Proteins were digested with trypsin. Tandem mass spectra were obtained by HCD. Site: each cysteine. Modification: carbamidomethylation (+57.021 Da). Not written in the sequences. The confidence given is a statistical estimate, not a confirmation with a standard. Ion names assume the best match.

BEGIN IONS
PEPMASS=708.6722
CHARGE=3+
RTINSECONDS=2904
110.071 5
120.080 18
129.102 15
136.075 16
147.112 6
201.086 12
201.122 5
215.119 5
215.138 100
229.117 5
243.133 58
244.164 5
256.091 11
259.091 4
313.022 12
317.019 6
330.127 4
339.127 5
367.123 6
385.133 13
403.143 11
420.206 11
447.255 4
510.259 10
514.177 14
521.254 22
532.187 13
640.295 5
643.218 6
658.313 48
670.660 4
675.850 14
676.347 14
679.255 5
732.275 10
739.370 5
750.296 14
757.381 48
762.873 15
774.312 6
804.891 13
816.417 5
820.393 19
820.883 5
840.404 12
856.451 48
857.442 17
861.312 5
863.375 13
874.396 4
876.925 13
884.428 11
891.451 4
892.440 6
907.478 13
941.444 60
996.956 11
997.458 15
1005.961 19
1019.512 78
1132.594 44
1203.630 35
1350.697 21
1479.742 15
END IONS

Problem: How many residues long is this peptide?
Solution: 19 residues.

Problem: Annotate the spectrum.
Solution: 147.112 = y1 +K, 420.206 = y4 +SGE, 521.254 = y5 +T, 658.313 = y6 +H, 757.381 = y7 +V, 856.451 = y8 +V, 1019.512 = y9 +Y, 510.259 = y9(2+), 1132.594 = y10 +L, 1203.630 = y11 +A, 1350.697 = y12 +F, 675.850 = y12(2+), 1479.742 = y13 +E, 804.891 = y14(2+) +E, 840.404 = y15(2+) +A, 941.444 = y17(2+) +N[Deamidated]S, 1005.961 = y18(2+) +E, 243.133 = b2 +IE, 774.312 = b7, 129.102 = y1-H2O, 640.295 = y6-H2O, 739.370 = y7-H2O, 996.956 = y18-H2O(2+), 997.458 = y18-NH3(2+), 215.138 = a2, 201.086 = AE internal, 259.091 = EE internal, 330.127 = AEE internal, 403.143 = EN[Deamidated]SA internal, 447.255 = ALYV internal, 110.071 = imm(H), 120.080 = imm(F), 136.075 = imm(Y), 676.347 = y12(2+)+i

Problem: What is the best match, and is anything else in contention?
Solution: IEN[Deamidated]SAEEFALYVVHTSGEK (prob. 0.99)

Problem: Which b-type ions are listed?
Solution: b2 and b7.

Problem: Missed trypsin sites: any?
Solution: None were missed.